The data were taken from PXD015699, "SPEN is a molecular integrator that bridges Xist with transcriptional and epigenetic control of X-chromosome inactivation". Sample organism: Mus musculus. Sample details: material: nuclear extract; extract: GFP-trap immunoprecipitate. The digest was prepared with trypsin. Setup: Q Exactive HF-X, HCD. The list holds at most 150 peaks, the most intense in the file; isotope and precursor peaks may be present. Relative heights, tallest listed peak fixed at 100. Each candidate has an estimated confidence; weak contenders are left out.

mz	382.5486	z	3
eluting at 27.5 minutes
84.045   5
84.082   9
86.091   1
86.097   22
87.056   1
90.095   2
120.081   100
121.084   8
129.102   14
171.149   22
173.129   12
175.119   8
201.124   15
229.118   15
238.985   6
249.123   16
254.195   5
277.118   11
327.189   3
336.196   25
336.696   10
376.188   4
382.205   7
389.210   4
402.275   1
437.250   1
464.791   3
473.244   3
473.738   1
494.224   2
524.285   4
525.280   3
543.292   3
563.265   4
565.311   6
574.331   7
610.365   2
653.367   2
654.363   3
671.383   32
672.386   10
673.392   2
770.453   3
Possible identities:
* FEVVPGKNQK, 99%
Modifications: none
Elemental formula: C52H84N14O15
Calculated mass: 1144.6241 Da
Precursor mass error: -0.1 ppm
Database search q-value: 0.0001
Protein match: Microprocessor complex subunit DGCR8 (Dgcr8, Q9EQM6)
Taxon: Mus musculus
Fragment matches: 120.081 immonium F, 671.383 y6, 336.196 y6²⁺, 249.123 a2, 229.118 int EV, 201.124 int EV-CO, 129.102 y1-H2O, 277.118 b2, 672.386 y6+i, 336.696 y6²⁺+i, 84.082 immonium K-NH3, 121.084 immonium F+i, 574.331 y5, 84.045 immonium E-H2O, 389.210 y3, 376.188 b3, 654.363 y6-NH3, 525.280 int PGKNQ, 770.453 y7, 673.392 y6+2i, 87.056 immonium N